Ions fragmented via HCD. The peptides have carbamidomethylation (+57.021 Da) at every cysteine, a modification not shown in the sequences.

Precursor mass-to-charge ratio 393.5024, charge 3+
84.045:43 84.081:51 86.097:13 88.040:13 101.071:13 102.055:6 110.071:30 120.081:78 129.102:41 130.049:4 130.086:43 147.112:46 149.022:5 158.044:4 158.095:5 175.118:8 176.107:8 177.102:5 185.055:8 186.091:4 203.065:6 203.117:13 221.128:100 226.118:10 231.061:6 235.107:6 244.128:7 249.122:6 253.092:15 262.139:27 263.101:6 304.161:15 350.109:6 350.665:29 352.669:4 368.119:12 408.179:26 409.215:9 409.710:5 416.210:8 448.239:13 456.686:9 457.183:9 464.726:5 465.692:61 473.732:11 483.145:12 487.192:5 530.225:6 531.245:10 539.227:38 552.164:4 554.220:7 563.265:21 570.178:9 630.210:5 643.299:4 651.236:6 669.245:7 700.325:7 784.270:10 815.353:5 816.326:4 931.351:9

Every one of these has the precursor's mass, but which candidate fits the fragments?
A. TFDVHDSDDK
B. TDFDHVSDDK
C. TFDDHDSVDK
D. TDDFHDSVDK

C
b and y ions matched in the spectrum: 7 for A, 8 for B, 11 for C and 7 for D.

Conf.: 0.99
Assignments: K-17 immonium (84.081), D immonium (88.040), H immonium (110.071), F immonium (120.081), y1-18 (129.102), y1-17 (130.086), y1 (147.112), internal DS-18 (185.055), internal DS (203.065), a2 (221.128), internal DD (231.061), internal FD-28 (235.107), y2-18 (244.128), b2 (249.122), internal DH (253.092), y2 (262.139), internal FD (263.101), y6(2+) (350.665), internal DDH (368.119), y7(2+) (408.179), y4 (448.239), y8-18(2+) (456.686), y8-17(2+) (457.183), y8(2+) (465.692), internal DDHD (483.145), y9-18(2+) (530.225), y9(2+) (539.227), y5 (563.265), y6 (700.325), y7 (815.353)